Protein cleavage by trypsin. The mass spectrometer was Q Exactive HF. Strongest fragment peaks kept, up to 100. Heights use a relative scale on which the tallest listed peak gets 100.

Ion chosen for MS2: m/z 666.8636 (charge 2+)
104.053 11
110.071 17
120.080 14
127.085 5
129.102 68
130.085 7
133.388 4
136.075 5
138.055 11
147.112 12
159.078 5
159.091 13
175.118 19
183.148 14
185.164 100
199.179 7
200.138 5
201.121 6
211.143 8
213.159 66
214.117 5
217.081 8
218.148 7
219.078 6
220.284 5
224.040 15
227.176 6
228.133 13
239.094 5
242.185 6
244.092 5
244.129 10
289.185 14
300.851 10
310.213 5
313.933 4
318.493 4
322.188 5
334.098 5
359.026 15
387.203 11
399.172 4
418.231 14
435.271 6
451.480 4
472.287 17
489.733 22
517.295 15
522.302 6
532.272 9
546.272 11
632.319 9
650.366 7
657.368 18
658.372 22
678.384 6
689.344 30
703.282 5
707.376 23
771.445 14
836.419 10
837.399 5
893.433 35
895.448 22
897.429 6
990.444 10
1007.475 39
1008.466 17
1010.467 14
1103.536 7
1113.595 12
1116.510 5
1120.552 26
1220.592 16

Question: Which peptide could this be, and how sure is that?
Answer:
1) VILNGFGDVEAAK (prob. 99%)

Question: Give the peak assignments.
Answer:
  120.080 immonium F
  129.102 y1-H2O+
  130.085 y1-NH3+
  147.112 y1+
  185.164 a2+
  199.179 internal IL-CO
  200.138 y2-H2O+
  201.121 y2-NH3+
  213.159 b2+
  218.148 y2+
  227.176 internal IL
  228.133 internal LN
  289.185 y3+
  418.231 y4+
  517.295 y5+
  632.319 y6+
  689.344 y7+
  836.419 y8+
  893.433 y9+
  990.444 y10-NH3+
  1007.475 y10+
  1103.536 y11-NH3+
  1120.552 y11+
Another precursor seems to contribute: KFHQQHGDIILKPLDGMGGASIFR (4+), giving y1+ 175.118, y2+ 322.188, y3+ 435.271, y4+ 522.302, y7+ 707.376, y10+ 1010.467